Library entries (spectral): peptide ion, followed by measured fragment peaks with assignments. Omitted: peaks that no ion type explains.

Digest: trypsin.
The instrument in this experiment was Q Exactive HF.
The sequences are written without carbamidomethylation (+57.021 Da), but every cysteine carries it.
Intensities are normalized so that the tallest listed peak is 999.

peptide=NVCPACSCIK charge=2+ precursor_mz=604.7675
84.08	499	imm(K-NH3)
86.10	999	imm(L/I)
129.10	918	y1-H2O
130.09	142	y1-NH3
133.04	640	imm(C(cam))
147.11	348	y1
186.12	895	a2
214.12	315	b2
374.15	120	b3
418.19	250	y7++
507.26	93	y4
667.29	100	y5
835.37	669	y7
995.41	144	y8
Confidence in the match: 0.99